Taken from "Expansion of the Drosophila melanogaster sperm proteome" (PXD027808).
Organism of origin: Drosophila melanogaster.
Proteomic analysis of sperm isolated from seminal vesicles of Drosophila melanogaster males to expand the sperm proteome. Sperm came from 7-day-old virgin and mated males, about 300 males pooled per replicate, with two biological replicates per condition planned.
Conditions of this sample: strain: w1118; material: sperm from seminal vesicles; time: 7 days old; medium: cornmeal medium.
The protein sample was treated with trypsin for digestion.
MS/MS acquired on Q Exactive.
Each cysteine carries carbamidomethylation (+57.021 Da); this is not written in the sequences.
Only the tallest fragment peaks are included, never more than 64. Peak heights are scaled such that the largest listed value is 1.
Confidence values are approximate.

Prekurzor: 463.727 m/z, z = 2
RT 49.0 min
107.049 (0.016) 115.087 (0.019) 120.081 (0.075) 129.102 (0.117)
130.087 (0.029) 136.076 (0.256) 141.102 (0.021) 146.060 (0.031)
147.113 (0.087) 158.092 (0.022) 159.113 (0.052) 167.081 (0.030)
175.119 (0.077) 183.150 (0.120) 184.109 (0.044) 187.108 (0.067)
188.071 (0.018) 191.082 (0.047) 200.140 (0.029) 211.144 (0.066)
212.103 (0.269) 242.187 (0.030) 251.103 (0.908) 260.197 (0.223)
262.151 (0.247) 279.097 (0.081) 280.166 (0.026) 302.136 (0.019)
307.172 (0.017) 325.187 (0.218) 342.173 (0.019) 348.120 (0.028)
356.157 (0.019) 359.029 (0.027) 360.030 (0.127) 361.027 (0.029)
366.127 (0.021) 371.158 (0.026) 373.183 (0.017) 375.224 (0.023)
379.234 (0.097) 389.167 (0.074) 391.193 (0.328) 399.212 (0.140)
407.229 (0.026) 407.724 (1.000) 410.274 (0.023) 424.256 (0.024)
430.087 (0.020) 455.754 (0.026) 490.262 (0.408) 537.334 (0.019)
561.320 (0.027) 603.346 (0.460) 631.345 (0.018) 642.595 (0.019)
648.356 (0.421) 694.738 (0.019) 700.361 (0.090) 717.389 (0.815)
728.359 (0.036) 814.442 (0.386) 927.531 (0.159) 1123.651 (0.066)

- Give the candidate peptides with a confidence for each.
  DYSVSDLK (confidence 98%)

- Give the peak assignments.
  y1 (147.113), y2 (260.197), y3 (375.224), y5 (561.320), y6 (648.356), b2 (279.097), b3 (366.127), y1-H2O (129.102), y1-NH3 (130.087), y2-H2O (242.187), b3-H2O (348.120), a2 (251.103), internal-VSD (302.136), internal-SVSD (389.167), imm Y (136.076)
Likely also present: LPNLVESR, charge 2, m/z 464.27; its peaks: y1 (175.119), b2 (211.144), y2 (262.151), b3 (325.187), y3 (391.193), y4 (490.262), y5 (603.346), y6 (717.389), y7 (814.442)